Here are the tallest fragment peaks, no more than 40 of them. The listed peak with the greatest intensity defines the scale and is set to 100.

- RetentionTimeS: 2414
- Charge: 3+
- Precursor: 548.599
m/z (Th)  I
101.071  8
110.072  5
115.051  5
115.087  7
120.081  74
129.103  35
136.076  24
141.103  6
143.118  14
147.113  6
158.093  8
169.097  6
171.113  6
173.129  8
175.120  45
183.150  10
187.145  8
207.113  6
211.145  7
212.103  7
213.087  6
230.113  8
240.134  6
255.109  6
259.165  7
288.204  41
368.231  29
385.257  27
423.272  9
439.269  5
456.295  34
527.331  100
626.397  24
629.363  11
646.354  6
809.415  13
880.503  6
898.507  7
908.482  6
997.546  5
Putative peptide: FPDM[+15.9949]TQVYDKDLR
ID confidence: fairly confident, 90%
Also possible: n/a
Mods: oxidation on M4
Backbone bonds with an ion: 5 of 12
Stretches of unproven order: F1-Q6, D9-D11
Annotated peaks: 101.07 (Imm-Q) | 120.08 (Imm-F) | 136.08 (Imm-Y) | 158.09 (y(1)-NH3) | 175.12 (y(1)) | 288.20 (y(2)) | 646.35 (y(5)) | 809.42 (y(6)) | 908.48 (y(7))
Likely also present: KTQTIGIGGGTVAAPLR, charge 3, m/z 547.32; its peaks: 385.26 (y(3)) | 456.30 (y(4)) | 527.33 (y(5)) | 626.40 (y(6)) | 629.36 (b(6)) | 898.51 (y(10))

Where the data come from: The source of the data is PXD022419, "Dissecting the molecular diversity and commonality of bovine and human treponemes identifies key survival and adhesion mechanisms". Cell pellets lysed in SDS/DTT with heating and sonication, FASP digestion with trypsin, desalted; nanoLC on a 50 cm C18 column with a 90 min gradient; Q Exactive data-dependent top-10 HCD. The peptides come from proteins digested with trypsin. MS used: Q Exactive.